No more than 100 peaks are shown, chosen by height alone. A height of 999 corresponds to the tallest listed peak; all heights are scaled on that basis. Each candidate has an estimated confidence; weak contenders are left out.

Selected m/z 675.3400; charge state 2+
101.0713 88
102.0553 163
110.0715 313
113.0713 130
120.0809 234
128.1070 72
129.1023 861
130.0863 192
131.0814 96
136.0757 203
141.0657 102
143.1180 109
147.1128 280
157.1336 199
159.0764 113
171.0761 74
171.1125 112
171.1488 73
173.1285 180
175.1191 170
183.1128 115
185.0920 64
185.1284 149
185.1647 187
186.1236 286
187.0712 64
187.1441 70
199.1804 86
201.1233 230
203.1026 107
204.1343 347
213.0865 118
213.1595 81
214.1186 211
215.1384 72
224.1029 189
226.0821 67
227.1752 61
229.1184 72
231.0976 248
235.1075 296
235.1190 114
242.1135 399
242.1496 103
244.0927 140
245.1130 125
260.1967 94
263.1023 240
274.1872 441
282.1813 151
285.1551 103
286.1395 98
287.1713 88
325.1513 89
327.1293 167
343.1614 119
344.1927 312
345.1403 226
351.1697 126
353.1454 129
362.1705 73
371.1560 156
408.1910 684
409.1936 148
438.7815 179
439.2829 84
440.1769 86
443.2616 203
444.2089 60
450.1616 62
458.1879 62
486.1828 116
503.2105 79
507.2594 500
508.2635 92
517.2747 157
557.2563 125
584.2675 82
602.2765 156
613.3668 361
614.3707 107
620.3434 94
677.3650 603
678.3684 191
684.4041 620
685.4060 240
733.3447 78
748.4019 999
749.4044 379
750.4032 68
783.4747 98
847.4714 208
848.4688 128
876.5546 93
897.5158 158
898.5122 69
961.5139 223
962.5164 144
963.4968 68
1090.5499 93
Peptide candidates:
#1 ASTENVAGIVGM[Oxidation]GK [99%]
Modified residues: oxidation on M12; Molecular formula: C55H96N16O21S; Monoisotopic mass: 1348.6657 Da; Mass error: -0.2 ppm; Matched intensity: 61%; From protein: Cysteine desulfurase IscS (iscS, A3DDC6); Organism: Acetivibrio thermocellus; Measured neutral mass: 1348.665 Da; Order not shown by the fragments: A1-S2
Interpreted peaks: 102.0553 = imm E, 129.1023 = y1-H2O, 130.0863 = y1-NH3, 131.0814 = a2, 141.0657 = b2-H2O, 147.1128 = y1, 159.0764 = b2, 186.1236 = y2-H2O, 204.1343 = y2, 242.1135 = b3-H2O, 242.1496 = internal-AGI, 285.1551 = internal-NVA, 287.1713 = y3-CH4SO, 325.1513 = internal-ENV-H2O, 327.1293 = internal-TEN-H2O, 343.1614 = internal-ENV, 344.1927 = y4-CH4SO, 345.1403 = internal-TEN, 351.1697 = y3, 371.1560 = b4-H2O, 408.1910 = y4, 409.1936 = y4 iso1, 443.2616 = y5-CH4SO, 444.2089 = internal-TENV, 486.1828 = b5-NH3, 503.2105 = b5, 507.2594 = y5, 508.2635 = y5 iso1, 584.2675 = b6-H2O, 602.2765 = b6, 613.3668 = y7-CH4SO, 614.3707 = y7-CH4SO iso1, 620.3434 = y6, 677.3650 = y7, 678.3684 = y7 iso1, 684.4041 = y8-CH4SO, 685.4060 = y8-CH4SO iso1, 748.4019 = y8, 749.4044 = y8 iso1, 750.4032 = y8 iso2, 783.4747 = y9-CH4SO, 847.4714 = y9, 848.4688 = y9 iso1, 897.5158 = y10-CH4SO, 898.5122 = y10-CH4SO iso1, 961.5139 = y10, 962.5164 = y10 iso1, 1090.5499 = y11

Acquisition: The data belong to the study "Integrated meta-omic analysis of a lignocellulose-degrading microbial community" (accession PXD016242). Recorded for this sample: organism: SEM1b microbial consortium (Ruminiclostridium thermocellum, Coprothermobacter proteolyticus, Methanothermobacter thermautotrophicus and others); material: cells from culture; medium: spruce cellulose medium; time: 23 h. Enzyme used for proteolysis: trypsin. Acquisition: HCD on Q Exactive.